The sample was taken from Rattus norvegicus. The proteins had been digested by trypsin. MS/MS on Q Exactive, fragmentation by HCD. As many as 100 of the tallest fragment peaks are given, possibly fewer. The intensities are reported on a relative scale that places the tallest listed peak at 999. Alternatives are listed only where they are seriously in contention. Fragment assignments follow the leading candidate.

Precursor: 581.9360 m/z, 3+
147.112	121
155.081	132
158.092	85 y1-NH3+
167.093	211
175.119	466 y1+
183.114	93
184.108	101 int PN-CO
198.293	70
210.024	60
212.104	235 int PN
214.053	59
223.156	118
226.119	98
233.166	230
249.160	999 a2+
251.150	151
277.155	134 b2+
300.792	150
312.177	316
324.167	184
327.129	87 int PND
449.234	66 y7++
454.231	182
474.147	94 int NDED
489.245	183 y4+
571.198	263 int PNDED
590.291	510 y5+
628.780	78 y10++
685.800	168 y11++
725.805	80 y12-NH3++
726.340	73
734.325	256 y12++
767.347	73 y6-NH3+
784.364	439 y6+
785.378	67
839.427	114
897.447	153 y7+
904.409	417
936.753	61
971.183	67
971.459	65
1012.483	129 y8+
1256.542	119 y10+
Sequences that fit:
  LYPNDEDIH(+57.02)TANER [highly likely]
PTMs: carbamidomethylation on H9
Monoisotopic mass: 1742.7860 Da
Error: +0.1 ppm
Intensity explained: 61%
Cleavages seen: 9 of 13
From protein: Argininosuccinate lyase (Asl, P20673)
Position in protein: 81-94
Protein's organism: Rattus norvegicus
Observed mass: 1742.786 Da
Residues whose order the peaks leave open: L1-Y2, D5-E6, A11-E13